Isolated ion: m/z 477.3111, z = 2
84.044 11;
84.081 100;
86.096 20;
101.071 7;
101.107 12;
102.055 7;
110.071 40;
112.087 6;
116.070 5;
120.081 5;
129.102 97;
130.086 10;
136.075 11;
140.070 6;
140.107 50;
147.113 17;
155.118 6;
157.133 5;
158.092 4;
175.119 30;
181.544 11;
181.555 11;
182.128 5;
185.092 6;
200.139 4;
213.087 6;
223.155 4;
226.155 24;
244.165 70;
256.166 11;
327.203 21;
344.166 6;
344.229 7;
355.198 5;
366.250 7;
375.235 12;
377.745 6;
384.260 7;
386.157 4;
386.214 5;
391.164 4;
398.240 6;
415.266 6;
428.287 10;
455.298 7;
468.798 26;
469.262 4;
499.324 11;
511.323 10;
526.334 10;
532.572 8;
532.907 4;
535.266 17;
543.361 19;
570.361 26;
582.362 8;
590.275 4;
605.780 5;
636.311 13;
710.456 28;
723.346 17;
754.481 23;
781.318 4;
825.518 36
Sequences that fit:
#1 KAK[Propionyl]AAK[Propionyl]PK (90%)
Calculated mass: 952.6070 Da | Intensity explained: 58% | Bonds covered: 7 of 7 | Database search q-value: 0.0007 | From protein: Histone H1.4 (H1-4, P10412) | Position in protein: 175-182 | Protein's organism: Homo sapiens | Observed mass: 952.608 Da | Residues whose order the peaks leave open: none
Labelled peaks:
147.11 → y1
244.17 → y2
428.29 → y3
499.32 → y4
570.36 → y5
754.48 → y6
377.75 → y6^2+
825.52 → y7
200.14 → b2
384.26 → b3
455.30 → b4
526.33 → b5
710.46 → b6
129.10 → y1-18
130.09 → y1-17
226.16 → y2-18
182.13 → b2-18
366.25 → b3-18
101.11 → a1
468.80 → parent-17^2+
327.20 → int(AK[Propionyl]A)
398.24 → int(AK[Propionyl]AA)
511.32 → int(K[Propionyl]AAK[Propionyl])
84.08 → K-17 immonium

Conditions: The study's record names Escherichia coli and Homo sapiens. Recorded for this sample: strain: A549; material: cells; treatment: no fixation; dose: 1 mM labeling reagent; time: 30 min labeling; medium: Ham's F-12K with 10% FBS. Cleaved with trypsin. The mass spectrometer used was Orbitrap Eclipse, with HCD as the fragmentation method.